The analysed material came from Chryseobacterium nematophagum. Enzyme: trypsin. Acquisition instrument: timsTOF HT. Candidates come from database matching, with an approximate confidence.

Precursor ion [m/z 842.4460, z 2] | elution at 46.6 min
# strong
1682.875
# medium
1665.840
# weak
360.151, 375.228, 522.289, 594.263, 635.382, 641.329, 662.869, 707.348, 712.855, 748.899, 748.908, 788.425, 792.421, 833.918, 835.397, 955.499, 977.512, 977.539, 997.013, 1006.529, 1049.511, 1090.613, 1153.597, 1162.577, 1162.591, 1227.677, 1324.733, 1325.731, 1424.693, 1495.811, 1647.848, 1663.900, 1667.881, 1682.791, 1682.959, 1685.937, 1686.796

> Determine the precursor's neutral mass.
1682.877 Da, from (m/z − 1.00728) × 2.

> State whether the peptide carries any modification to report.
No, none.

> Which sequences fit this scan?
1. STGNPHIDNLIFDLK	99%

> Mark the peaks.
360.151 -> b4, 375.228 -> y3, 522.289 -> y4, 594.263 -> b6, 635.382 -> y5, 662.869 -> y11++, 707.348 -> b7, 712.855 -> b13++, 833.918 -> precursor-NH3++, 977.539 -> y8, 1049.511 -> b10, 1090.613 -> y9, 1162.591 -> b11, 1227.677 -> y10, 1324.733 -> y11, 1424.693 -> b13, 1495.811 -> y13

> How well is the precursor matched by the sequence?
Theory gives m/z 842.4387; the error is then +8.7 ppm.

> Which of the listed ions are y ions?
y3, y4, y5, y8, y9, y10, y11 and y13.

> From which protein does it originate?
Uncharacterized protein (D1632_14100, A0A3M7L7J8), residues 3 to 17.

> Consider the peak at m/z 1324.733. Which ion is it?
That peak, m/z 1324.733, is y11: the last 11 residues (PHIDNLIFDLK), charge 1+.